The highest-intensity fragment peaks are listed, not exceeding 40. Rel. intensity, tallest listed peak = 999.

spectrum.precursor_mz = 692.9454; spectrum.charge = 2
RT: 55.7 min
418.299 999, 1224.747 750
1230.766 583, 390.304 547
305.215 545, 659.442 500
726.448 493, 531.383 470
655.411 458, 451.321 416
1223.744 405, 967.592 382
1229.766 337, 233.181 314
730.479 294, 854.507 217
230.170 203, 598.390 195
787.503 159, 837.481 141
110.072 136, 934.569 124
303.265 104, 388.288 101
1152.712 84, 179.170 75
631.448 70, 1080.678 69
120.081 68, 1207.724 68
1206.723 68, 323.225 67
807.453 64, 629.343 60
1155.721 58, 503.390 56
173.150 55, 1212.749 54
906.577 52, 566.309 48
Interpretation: [TMTpro]-ILQAGFK[TMTpro] (confidence 0.99)
PTMs: a TMTpro tag on the N-terminus and a TMTpro tag on K7; Monoisotopic mass: 1383.8735 Da; Error: +2.0 ppm; Matched intensity: 63%; Bond coverage: 6 of 6; Species: Homo sapiens; Order not shown by the fragments: none
Peak labels:
ion	m/z
imm F	120.081
intact tag	305.215
a1	390.304
b1	418.299
y1	451.321
a2	503.390
b2	531.383
y2	598.390
a3	631.448
y3	655.411
b3	659.442
y4	726.448
b4	730.479
b5	787.503
y5-NH3	837.481
y5	854.507
a6	906.577
b6	934.569
y6	967.592

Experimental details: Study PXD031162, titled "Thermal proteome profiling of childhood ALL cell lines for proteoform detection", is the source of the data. This one is from Homo sapiens. Sample details: material: cells; health: childhood B cell precursor acute lymphoblastic leukemia; extract: soluble protein after heat treatment; fraction: 55. Protease for the digest: trypsin. Fragmentation by HCD; spectra measured on Q Exactive HF.